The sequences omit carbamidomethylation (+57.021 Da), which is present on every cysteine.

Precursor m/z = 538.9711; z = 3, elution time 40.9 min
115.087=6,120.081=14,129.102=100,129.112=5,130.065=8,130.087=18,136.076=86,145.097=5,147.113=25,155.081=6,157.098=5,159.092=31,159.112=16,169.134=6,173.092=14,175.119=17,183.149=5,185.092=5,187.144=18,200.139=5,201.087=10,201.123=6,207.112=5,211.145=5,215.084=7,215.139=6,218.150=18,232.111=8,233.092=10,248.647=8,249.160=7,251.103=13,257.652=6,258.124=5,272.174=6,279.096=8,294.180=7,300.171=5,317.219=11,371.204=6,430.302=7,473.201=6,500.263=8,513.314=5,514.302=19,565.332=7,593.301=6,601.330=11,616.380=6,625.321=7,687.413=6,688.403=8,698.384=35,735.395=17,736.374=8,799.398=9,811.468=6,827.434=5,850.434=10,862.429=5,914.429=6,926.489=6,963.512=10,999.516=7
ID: KLRDEAGGTAWLVAK
Certainty: 0.99
Also possible: -
Theoretical neutral mass: 1613.8889 Da
Error: +1.6 ppm
Bond coverage: 8 of 14
Measured neutral mass: 1613.891 Da
Order not shown by the fragments: K1-D4, E5-G8
Peak annotations:
115.087=6 ?,120.081=14 ?,129.102=100 y1-H2O,129.112=5 Imm-R,130.065=8 ?,130.087=18 y1-NH3,136.076=86 ?,145.097=5 ?,147.113=25 y1,155.081=6 ?,157.098=5 ?,159.092=31 Imm-W,159.112=16 y3²⁺,169.134=6 ?,173.092=14 ?,175.119=17 ?,183.149=5 ?,185.092=5 ?,187.144=18 ?,200.139=5 y2-H2O,201.087=10 ?,201.123=6 y2-NH3,207.112=5 ?,211.145=5 ?,215.084=7 ?,215.139=6 ?,218.150=18 y2,232.111=8 ?,233.092=10 ?,248.647=8 b4-NH3²⁺,249.160=7 ?,251.103=13 ?,257.652=6 ?,258.124=5 ?,272.174=6 ?,279.096=8 ?,294.180=7 ?,300.171=5 ?,317.219=11 y3,371.204=6 internal-AWL,430.302=7 y4,473.201=6 ?,500.263=8 b10²⁺,513.314=5 b4,514.302=19 ?,565.332=7 ?,593.301=6 b11²⁺,601.330=11 ?,616.380=6 y5,625.321=7 b5-NH3,687.413=6 y6,688.403=8 ?,698.384=35 ?,735.395=17 y14-NH3²⁺,736.374=8 ?,799.398=9 ?,811.468=6 ?,827.434=5 b8,850.434=10 ?,862.429=5 ?,914.429=6 ?,926.489=6 ?,963.512=10 ?,999.516=7 b10

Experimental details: Proteolysis: trypsin. The instrument was Q Exactive, and the fragmentation method was HCD.